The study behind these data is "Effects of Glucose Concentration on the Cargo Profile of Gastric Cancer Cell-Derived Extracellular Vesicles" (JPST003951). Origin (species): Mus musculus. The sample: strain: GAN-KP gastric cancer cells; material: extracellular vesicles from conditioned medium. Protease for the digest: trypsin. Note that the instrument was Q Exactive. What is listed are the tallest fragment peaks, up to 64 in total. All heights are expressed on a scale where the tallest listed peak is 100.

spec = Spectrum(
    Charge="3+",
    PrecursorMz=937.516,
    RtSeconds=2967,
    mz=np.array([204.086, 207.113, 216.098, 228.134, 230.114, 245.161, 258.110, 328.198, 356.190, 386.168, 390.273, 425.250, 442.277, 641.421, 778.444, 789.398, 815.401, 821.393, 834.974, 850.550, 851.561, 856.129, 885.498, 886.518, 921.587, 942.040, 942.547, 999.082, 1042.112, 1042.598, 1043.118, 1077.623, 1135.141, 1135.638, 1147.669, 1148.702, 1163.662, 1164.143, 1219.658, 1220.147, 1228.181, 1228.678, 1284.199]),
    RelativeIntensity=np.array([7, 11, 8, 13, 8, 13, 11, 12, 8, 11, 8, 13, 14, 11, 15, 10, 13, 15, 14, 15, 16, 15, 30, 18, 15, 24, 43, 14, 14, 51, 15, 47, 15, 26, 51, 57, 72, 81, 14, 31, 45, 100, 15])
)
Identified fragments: b3 at 228.134, internal QE-28 at 230.114, internal QE at 258.110, y3-17 at 328.198, b4 at 356.190, internal GAQE at 386.168, y4-17 at 425.250, y4 at 442.277, y14^2+ at 778.444, y15^2+ at 834.974, y8 at 850.550, y16^2+ at 885.498, y9 at 921.587, y17^2+ at 942.040, y17^2+ M+1 at 942.547, y19^2+ at 1042.112, y20^2+ at 1077.623, y21^2+ at 1135.141, y21^2+ M+1 at 1135.638, y11 at 1147.669, y22^2+ at 1163.662, y23-17^2+ at 1219.658, y23^2+ at 1228.181, y23^2+ M+1 at 1228.678
Leading candidate: VGAQEGDASILTIHRDPEAPLVVPGLR - almost certain, 99%
Chemical formula: C123H204N36O39
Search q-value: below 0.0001
Organism: Mus musculus
Order taken from the database: V1-A3, S9-I10, H14-D16, P17-E18, P20-V23, P24-R27